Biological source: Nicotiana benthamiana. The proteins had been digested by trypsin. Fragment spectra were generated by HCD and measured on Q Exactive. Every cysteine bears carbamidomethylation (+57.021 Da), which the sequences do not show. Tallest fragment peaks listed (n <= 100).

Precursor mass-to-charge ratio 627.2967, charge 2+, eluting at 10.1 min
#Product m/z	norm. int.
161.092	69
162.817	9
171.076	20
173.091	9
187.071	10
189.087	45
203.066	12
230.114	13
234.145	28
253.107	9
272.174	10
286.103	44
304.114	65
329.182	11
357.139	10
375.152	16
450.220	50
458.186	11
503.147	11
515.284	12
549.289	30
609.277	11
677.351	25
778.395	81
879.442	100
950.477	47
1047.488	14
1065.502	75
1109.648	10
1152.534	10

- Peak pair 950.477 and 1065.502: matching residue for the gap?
  The distance between the peaks is 115.025, which fits the residue mass of aspartate (D), 115.027.

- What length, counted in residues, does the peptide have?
  Its length is 12 residues.

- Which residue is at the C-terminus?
  Lysine (K).

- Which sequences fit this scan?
  TSDATTQVSESK
Match probability: 0.99

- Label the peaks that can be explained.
  a2 at 161.092; b2-H2O at 171.076; int(AT) at 173.091; int(DA) at 187.071; b2 at 189.087; int(SD) at 203.066; int(TQ) at 230.114; y2 at 234.145; b3-H2O at 286.103; b3 at 304.114; int(TQV) at 329.182; b4-H2O at 357.139; b4 at 375.152; y4 at 450.220; b5-H2O at 458.186; y5 at 549.289; y6 at 677.351; y7 at 778.395; y8 at 879.442; y9 at 950.477; y10-H2O at 1047.488; y10 at 1065.502; y11 at 1152.534

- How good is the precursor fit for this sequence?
  The calculated m/z comes out at 627.2964, for an error of +0.4 ppm.

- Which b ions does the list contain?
  b2, b3 and b4.

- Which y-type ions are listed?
  y2, y4, y5, y6, y7, y8, y9, y10 and y11.

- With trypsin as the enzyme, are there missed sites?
  None.